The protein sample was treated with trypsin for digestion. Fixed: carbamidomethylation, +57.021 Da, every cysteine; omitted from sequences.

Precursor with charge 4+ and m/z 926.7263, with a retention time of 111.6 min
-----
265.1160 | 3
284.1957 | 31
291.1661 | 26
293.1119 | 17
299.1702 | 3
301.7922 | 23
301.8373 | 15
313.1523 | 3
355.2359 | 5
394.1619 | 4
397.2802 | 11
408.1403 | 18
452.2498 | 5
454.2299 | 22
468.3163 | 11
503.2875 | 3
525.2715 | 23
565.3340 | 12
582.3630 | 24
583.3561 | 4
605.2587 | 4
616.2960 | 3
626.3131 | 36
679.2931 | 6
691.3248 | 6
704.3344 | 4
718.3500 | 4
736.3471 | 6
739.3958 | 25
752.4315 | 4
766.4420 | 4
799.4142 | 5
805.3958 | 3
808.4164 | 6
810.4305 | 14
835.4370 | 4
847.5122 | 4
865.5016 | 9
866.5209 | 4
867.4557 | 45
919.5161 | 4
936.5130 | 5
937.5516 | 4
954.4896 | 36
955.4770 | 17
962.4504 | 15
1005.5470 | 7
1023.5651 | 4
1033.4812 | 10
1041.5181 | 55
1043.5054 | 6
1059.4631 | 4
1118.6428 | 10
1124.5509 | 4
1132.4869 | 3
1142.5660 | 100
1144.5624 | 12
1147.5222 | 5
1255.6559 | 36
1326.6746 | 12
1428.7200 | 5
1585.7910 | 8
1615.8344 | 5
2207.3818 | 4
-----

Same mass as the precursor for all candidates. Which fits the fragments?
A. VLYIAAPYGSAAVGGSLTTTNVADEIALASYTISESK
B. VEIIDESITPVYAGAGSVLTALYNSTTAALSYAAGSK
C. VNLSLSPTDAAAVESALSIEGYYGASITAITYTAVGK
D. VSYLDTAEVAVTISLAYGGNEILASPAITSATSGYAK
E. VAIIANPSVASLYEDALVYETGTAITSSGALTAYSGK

E

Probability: 99%
Fragment annotation: 1142.5660 [y12], 1041.5181 [y11], 867.4557 [y9], 1255.6559 [y13], 954.4896 [y10], 626.3131 [y6], 284.1957 [b3], 291.1661 [y3], 739.3958 [y7], 582.3630 [b6], 525.2715 [y5], 454.2299 [y4], 408.1403 [int YED], 293.1119 [int YE], 810.4305 [y8], 565.3340 [b6-NH3], 1326.6746 [y14], 397.2802 [b4], 468.3163 [b5], 1118.6428 [b12-H2O], 865.5016 [b9], 1585.7910 [y17], 1023.5651 [b11], 394.1619 [int YET], 1124.5509 [y12-H2O], 847.5122 [b9-H2O], 919.5161 [b10-NH3], 766.4420 [b8], 299.1702 [int IAN], 265.1160 [int YE-CO]